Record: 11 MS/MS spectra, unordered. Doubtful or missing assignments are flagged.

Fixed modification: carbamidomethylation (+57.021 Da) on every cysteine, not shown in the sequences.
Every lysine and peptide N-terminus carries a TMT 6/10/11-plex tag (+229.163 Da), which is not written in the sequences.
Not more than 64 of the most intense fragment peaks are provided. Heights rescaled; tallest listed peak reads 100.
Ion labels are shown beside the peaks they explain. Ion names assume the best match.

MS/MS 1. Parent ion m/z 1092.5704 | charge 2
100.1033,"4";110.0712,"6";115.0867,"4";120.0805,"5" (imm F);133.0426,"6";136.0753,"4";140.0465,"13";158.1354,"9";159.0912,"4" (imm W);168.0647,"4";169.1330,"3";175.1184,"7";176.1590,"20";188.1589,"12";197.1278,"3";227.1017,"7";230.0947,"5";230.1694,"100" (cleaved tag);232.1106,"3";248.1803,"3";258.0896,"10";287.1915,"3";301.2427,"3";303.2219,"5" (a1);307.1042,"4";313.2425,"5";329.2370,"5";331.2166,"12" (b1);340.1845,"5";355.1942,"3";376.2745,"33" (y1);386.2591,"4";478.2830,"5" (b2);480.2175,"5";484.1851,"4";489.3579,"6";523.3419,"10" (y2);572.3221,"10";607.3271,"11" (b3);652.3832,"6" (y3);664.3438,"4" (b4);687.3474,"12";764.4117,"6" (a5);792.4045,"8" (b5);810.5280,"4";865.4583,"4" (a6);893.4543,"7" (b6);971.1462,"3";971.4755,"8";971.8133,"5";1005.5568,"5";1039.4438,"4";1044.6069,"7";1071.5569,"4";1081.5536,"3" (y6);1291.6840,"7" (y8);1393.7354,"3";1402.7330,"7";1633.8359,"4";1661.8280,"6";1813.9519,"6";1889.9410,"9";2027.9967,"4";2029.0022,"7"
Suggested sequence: TFEGQTPLWNEEFK
Reliability: 0.98
Other possibilities: none in contention

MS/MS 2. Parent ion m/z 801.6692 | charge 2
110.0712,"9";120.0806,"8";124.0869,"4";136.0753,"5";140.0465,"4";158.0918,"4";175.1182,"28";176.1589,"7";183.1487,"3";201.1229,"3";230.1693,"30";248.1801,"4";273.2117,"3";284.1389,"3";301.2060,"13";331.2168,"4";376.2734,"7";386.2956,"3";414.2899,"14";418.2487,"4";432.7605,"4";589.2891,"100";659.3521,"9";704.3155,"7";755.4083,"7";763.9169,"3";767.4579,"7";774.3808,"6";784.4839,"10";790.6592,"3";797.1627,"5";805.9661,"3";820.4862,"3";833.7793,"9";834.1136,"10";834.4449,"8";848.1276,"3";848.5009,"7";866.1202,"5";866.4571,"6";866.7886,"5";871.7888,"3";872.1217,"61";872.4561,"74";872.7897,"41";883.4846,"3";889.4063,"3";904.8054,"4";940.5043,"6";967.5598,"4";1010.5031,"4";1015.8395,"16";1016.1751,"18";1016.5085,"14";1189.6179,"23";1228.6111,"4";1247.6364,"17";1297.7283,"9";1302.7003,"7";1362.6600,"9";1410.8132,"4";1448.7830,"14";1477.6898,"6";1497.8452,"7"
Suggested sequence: unassigned

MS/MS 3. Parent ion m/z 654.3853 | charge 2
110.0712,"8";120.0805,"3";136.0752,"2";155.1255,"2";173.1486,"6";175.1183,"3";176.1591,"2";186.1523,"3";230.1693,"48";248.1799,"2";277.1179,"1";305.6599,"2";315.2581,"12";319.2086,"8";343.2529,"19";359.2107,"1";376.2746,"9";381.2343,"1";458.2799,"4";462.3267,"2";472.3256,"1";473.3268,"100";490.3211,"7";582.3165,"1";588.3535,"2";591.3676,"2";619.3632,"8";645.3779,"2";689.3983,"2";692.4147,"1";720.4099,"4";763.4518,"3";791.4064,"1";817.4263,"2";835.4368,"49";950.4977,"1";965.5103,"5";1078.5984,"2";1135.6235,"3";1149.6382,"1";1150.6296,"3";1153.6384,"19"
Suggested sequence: unassigned

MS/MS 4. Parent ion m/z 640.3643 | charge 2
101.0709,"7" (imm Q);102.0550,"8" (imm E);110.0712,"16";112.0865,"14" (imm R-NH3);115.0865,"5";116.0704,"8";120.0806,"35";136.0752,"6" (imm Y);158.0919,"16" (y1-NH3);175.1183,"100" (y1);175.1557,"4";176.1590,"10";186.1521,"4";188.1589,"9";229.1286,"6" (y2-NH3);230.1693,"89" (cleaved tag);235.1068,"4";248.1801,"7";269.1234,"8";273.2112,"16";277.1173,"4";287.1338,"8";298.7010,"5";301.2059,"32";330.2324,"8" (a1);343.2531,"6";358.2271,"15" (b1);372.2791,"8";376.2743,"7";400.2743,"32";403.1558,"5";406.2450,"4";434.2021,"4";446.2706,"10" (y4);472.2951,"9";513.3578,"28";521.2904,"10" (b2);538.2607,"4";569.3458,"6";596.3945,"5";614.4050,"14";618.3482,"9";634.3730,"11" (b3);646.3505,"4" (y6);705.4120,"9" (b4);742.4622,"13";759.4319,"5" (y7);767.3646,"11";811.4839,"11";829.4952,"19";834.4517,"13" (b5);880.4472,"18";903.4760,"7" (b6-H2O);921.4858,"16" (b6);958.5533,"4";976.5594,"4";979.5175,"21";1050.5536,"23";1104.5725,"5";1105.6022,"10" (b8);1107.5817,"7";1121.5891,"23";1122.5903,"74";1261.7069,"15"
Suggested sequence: QYLAESIAR
Reliability: 0.90
Other possibilities: none in contention

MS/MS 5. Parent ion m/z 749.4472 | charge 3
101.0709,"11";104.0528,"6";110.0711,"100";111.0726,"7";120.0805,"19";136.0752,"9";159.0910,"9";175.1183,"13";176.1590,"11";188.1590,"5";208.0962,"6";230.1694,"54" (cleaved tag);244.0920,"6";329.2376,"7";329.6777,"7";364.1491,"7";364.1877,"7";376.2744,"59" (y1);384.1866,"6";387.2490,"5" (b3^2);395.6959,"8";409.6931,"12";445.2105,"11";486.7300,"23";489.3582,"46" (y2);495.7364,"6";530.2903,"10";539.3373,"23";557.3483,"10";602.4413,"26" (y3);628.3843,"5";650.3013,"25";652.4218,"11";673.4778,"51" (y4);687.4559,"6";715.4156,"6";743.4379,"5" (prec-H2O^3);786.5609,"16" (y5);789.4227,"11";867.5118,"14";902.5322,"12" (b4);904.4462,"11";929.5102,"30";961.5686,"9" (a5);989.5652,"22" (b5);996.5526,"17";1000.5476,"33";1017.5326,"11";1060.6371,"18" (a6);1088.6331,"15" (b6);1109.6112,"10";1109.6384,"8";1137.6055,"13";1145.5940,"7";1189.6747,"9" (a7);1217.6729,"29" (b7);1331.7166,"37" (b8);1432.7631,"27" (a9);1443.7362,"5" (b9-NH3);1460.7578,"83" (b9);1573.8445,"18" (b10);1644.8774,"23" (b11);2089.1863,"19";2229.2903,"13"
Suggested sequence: GKEESVENEIAILK
Reliability: 0.99
Other possibilities: none in contention

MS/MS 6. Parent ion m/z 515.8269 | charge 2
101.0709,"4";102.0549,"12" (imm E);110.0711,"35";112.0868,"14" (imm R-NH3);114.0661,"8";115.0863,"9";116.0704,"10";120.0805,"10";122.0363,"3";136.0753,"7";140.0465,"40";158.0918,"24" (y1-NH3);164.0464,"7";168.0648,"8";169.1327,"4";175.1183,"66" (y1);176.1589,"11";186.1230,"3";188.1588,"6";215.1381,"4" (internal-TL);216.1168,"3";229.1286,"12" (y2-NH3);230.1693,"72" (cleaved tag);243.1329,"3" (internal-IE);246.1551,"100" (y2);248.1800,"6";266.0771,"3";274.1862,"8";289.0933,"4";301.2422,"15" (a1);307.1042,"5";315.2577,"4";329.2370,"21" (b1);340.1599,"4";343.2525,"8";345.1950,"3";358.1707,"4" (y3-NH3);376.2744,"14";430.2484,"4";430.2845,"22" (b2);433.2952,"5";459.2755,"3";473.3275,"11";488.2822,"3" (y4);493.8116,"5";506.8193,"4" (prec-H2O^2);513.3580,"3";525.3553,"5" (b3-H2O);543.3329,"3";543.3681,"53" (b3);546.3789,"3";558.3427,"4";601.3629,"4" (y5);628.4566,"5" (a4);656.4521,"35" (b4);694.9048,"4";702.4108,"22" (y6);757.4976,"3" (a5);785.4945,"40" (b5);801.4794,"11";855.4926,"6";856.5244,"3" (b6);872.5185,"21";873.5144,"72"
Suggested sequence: VTLIEAR
Reliability: 0.80
Other possibilities: something else [0.20]

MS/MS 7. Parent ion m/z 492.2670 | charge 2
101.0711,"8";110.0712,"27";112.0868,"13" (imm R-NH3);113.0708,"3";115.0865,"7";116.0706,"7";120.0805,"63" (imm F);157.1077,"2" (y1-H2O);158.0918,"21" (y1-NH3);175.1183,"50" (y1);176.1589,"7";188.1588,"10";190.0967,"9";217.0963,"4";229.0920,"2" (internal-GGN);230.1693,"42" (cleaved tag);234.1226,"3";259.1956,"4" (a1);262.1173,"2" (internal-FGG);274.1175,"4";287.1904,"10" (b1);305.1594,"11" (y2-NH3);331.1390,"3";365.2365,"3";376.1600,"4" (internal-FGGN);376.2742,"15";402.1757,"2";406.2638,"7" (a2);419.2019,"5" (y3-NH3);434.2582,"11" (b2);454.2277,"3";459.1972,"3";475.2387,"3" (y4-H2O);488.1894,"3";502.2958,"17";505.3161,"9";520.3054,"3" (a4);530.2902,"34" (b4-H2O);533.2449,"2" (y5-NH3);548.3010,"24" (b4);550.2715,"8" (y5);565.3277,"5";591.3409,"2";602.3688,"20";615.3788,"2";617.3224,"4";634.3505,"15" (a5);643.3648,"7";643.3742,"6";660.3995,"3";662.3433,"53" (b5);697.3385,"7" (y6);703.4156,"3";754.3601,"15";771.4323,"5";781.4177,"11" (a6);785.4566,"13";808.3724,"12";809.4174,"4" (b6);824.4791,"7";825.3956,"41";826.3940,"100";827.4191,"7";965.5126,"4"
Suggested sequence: GFGGNFR
Reliability: 0.70
Other possibilities: something else [0.30]

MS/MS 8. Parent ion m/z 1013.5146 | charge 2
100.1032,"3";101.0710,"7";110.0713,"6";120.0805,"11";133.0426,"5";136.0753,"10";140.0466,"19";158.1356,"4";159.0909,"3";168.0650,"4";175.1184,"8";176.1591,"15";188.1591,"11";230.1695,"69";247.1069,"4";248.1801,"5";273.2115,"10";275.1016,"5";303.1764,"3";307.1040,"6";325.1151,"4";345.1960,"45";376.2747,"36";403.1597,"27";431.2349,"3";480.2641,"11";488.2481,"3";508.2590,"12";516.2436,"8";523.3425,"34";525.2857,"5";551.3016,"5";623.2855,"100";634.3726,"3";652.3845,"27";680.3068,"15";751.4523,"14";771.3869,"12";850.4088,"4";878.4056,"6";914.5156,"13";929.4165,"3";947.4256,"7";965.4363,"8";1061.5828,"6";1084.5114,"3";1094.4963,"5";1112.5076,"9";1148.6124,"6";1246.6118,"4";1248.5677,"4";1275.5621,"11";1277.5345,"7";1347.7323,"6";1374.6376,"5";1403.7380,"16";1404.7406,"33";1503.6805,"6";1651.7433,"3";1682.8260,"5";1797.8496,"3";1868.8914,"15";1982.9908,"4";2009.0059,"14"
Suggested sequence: no reliable match

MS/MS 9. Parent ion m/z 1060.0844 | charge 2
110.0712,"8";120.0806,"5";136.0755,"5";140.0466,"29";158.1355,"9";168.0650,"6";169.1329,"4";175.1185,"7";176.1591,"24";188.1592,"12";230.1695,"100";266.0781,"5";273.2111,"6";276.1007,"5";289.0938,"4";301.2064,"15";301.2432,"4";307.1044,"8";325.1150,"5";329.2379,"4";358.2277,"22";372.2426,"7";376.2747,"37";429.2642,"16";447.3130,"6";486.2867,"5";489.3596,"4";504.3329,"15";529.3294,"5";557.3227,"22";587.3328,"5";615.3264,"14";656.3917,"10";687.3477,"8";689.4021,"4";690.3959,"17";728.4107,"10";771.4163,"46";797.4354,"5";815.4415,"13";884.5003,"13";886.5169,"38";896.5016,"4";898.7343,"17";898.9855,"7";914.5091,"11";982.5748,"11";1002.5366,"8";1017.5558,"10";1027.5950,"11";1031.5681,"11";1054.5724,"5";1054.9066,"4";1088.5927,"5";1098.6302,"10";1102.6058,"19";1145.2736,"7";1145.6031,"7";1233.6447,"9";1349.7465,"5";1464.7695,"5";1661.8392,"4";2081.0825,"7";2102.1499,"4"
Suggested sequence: unidentified

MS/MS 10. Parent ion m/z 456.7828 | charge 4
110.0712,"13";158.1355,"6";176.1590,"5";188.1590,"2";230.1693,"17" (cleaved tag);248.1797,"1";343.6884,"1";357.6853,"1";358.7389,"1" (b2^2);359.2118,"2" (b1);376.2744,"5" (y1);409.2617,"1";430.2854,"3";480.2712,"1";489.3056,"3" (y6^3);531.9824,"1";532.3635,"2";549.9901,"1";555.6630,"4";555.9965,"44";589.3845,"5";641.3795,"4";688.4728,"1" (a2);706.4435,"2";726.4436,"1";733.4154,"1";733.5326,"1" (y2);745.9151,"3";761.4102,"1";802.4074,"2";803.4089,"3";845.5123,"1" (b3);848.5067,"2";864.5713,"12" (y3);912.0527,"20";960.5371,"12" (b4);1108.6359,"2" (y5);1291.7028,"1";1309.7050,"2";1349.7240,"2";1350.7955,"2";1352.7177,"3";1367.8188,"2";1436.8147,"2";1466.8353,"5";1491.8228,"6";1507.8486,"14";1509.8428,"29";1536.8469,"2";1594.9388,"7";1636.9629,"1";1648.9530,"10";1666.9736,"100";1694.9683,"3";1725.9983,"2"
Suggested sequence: EKEDMKK
Reliability: 0.90
Other possibilities: none in contention

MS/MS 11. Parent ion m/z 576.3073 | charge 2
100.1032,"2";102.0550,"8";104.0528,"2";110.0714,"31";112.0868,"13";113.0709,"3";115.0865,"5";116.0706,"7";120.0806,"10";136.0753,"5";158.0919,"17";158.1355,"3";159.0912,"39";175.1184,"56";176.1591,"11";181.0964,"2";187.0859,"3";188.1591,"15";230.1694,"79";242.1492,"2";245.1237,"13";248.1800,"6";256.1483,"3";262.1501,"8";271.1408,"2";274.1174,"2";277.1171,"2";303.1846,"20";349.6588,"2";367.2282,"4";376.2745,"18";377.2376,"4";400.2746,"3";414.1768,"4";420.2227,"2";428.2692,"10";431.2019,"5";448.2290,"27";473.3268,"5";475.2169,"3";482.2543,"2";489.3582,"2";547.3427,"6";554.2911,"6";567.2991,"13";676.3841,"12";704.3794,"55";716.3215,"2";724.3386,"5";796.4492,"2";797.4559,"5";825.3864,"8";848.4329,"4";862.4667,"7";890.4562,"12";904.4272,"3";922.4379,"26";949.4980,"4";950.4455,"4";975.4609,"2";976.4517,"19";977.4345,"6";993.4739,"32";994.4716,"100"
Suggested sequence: unidentified

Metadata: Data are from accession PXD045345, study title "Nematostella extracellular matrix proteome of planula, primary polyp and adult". The sample originates from Nematostella vectensis. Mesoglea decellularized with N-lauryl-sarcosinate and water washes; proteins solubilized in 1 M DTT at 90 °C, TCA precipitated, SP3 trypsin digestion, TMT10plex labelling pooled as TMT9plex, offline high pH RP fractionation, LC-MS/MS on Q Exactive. The protease used was trypsin. Source instrument: Q Exactive.